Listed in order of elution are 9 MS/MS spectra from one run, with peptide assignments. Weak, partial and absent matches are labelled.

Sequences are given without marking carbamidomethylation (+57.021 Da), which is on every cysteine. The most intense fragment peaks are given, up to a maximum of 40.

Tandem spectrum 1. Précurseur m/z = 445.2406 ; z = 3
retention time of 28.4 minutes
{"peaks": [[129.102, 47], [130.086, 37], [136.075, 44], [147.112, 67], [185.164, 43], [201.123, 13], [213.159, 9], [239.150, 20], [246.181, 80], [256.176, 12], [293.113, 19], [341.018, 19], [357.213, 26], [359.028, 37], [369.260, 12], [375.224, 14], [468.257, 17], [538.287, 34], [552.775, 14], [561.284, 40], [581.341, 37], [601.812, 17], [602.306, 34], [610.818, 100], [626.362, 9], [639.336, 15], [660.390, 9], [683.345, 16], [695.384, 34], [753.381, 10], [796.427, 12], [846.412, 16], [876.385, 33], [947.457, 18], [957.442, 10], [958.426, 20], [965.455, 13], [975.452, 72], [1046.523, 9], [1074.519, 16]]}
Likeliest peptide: IVRPDNTYEVK
How sure: 99%
Labelled peaks: 129.102 = y1-H2O, 130.086 = y1-NH3, 136.075 = immonium Y, 147.112 = y1, 185.164 = a2, 213.159 = b2, 246.181 = y2, 256.176 = int(VR), 293.113 = int(YE), 357.213 = y3-H2O, 369.260 = b3, 375.224 = y3, 468.257 = int(VRPD), 538.287 = y4, 552.775 = y9-NH3^2, 561.284 = y9^2, 581.341 = b5, 601.812 = y10-H2O^2, 602.306 = y10-NH3^2, 610.818 = y10^2, 639.336 = y5, 695.384 = b6, 753.381 = y6, 796.427 = b7, 947.457 = y8-H2O, 965.455 = y8

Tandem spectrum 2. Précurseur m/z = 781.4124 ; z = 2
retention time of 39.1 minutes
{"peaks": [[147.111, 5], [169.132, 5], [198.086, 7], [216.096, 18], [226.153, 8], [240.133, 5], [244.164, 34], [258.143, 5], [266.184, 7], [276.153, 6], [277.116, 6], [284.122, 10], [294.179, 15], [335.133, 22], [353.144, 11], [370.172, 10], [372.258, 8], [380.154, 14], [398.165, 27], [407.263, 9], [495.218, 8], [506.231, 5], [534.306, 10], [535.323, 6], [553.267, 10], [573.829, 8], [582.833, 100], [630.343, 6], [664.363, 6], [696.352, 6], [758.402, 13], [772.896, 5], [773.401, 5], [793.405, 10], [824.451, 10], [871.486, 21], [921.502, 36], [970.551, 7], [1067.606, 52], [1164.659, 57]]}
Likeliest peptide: (-18.01)-EATNPPVIQEEKPK
How sure: 70%
Labelled peaks: 147.111 = y1, 198.086 = int(TN-H2O), 216.096 = int(TN), 226.153 = y2-H2O, 240.133 = int(EK-H2O), 244.164 = y2, 258.143 = int(EK), 284.122 = b3, 294.179 = int(PPV), 370.172 = a4, 372.258 = y3, 380.154 = b4-H2O, 398.165 = b4, 407.263 = int(PPVI), 495.218 = b5, 534.306 = y9^2, 535.323 = int(PPVIQ), 573.829 = y10-H2O^2, 582.833 = y10^2, 630.343 = y5, 664.363 = int(PPVIQE), 696.352 = int(PVIQEE), 758.402 = y6, 772.896 = p-NH3^2, 773.401 = p-NH3^2 iso1, 871.486 = y7, 970.551 = y8, 1067.606 = y9, 1164.659 = y10

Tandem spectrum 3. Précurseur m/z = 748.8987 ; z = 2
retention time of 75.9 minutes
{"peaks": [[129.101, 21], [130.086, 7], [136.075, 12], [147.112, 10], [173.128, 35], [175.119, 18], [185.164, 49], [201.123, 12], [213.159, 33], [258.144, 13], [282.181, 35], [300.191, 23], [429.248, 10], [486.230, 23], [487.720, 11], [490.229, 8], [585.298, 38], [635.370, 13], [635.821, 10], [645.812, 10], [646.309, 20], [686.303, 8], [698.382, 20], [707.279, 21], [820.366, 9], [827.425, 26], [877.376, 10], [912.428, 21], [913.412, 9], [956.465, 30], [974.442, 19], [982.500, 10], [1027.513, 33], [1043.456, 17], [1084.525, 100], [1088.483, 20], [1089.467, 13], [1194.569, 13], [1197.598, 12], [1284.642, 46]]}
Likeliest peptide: LVSIGAEEIVD(-18.01)GNAK
How sure: 85%
Labelled peaks: 129.101 = y1-H2O, 130.086 = y1-NH3, 147.112 = y1, 185.164 = a2, 201.123 = y2-NH3, 213.159 = b2, 258.144 = int(SIG), 282.181 = b3-H2O, 300.191 = b3, 486.230 = y5, 585.298 = y6, 698.382 = y7, 827.425 = y8, 956.465 = y9, 1084.525 = y11, 1197.598 = y12, 1284.642 = y13

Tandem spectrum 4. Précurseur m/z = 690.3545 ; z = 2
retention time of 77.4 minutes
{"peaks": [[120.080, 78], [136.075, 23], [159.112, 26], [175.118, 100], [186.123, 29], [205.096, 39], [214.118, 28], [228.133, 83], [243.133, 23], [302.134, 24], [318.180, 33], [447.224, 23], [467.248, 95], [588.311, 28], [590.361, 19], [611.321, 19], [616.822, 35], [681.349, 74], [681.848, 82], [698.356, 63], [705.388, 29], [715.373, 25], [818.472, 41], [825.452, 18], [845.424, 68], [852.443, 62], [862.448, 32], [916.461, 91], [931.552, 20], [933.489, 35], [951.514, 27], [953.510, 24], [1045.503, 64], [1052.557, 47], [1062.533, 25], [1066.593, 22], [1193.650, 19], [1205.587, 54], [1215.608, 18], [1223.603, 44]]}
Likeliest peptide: FGLEAFSD(-18.01)SLRR
How sure: 65%
Competing matches: FGLEAFSDS(-18.01)LRR (20%)
The fragments leave the site open.
Labelled peaks under the best match: 120.080 = immonium F, 175.118 = y1, 205.096 = b2, 243.133 = int(LE), 318.180 = b3, 447.224 = b4, 467.248 = y8^2, 588.311 = y10^2, 611.321 = y5-NH3, 616.822 = y11^2, 681.349 = p-H2O^2, 681.848 = p-NH3^2, 698.356 = y6-NH3, 715.373 = y6, 845.424 = y7-NH3, 862.448 = y7, 916.461 = y8-NH3, 933.489 = y8, 1045.503 = y9-NH3, 1062.533 = y9, 1205.587 = b11, 1215.608 = y11-NH3

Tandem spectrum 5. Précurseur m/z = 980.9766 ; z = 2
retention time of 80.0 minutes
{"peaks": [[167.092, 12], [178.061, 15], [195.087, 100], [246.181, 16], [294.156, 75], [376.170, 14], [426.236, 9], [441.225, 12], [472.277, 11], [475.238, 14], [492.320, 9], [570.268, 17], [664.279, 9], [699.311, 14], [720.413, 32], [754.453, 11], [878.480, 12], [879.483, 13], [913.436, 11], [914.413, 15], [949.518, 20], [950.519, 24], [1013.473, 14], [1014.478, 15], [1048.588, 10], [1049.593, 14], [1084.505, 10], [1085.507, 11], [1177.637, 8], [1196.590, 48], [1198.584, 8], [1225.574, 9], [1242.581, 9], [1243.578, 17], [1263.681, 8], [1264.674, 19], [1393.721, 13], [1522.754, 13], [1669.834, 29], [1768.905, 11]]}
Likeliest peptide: unidentified

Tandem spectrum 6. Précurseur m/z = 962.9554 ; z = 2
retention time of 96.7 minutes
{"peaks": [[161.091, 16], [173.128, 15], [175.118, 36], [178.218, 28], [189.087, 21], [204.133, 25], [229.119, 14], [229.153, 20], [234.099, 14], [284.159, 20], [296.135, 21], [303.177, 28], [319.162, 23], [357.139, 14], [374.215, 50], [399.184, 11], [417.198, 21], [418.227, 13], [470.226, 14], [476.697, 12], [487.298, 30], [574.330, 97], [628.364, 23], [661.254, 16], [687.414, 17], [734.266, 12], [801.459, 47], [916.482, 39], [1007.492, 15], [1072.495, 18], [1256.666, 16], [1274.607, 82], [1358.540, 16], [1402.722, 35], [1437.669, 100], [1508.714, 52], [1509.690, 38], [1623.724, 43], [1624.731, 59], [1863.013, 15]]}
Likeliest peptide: TSIDAYD(-18.01)NFDNISLAQR
How sure: 85%
Labelled peaks: 161.091 = a2, 175.118 = y1, 189.087 = b2, 229.119 = int(ID), 284.159 = b3-H2O, 303.177 = y2, 374.215 = y3, 399.184 = b4-H2O, 417.198 = b4, 470.226 = b5-H2O, 487.298 = y4, 574.330 = y5, 687.414 = y6, 801.459 = y7, 916.482 = y8, 1274.607 = y11, 1437.669 = y12, 1508.714 = y13, 1623.724 = y14, 1624.731 = y14 iso1

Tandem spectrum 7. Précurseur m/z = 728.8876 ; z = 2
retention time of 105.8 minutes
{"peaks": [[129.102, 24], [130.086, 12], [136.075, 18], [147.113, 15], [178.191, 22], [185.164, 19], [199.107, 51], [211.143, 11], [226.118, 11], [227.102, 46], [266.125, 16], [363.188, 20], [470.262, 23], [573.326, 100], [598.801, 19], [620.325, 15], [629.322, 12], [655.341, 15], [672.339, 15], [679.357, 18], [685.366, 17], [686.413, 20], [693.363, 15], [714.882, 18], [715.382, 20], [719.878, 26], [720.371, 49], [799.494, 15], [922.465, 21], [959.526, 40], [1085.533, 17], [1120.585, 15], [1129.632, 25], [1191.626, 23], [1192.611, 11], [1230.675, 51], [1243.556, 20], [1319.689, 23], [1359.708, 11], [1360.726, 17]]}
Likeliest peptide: PETGLCLLPLTDK
How sure: 99%
Labelled peaks: 129.102 = y1-H2O, 130.086 = y1-NH3, 147.113 = y1, 199.107 = a2, 211.143 = int(LP), 227.102 = b2, 363.188 = y3, 573.326 = y5, 686.413 = y6, 719.878 = p-H2O^2, 720.371 = p-NH3^2, 799.494 = y7, 959.526 = y8, 1129.632 = y10, 1230.675 = y11, 1359.708 = y12

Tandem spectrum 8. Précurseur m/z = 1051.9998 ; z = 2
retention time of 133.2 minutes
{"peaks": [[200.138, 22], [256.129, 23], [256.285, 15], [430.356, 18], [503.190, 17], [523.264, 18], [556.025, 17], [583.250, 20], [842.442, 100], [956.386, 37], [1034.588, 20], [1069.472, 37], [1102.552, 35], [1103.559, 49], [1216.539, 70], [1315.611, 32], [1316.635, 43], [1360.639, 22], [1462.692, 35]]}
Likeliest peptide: SLPASNAFVFITGCDSGFGR
How sure: 90%
Labelled peaks: 256.129 = int(PAS), 523.264 = y5, 956.386 = y9, 1069.472 = y10, 1216.539 = y11, 1315.611 = y12, 1462.692 = y13

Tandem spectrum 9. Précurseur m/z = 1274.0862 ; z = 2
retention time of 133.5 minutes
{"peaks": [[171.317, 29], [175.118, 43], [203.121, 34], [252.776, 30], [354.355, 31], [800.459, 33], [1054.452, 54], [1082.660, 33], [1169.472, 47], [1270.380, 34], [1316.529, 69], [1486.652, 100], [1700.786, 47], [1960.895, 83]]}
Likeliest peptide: VMIGGEPYTLGLFDTAGQEDYDR
How sure: 90%
Labelled peaks: 175.118 = y1, 203.121 = a2, 1054.452 = y9, 1169.472 = y10, 1316.529 = y11, 1486.652 = y13, 1700.786 = y15, 1960.895 = y17

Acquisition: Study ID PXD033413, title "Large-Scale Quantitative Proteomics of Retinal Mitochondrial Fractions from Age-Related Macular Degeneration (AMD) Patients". This sample is of Homo sapiens origin. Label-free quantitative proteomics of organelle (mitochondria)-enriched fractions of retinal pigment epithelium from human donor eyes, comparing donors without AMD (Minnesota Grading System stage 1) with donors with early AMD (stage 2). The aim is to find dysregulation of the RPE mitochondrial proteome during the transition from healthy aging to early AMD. Sample details: material: retinal pigment epithelium, organelle-enriched fraction; clinical group: early AMD (Minnesota Grading System stage 2). Proteins were proteolysed with trypsin. Acquisition was done on Orbitrap Fusion Lumos.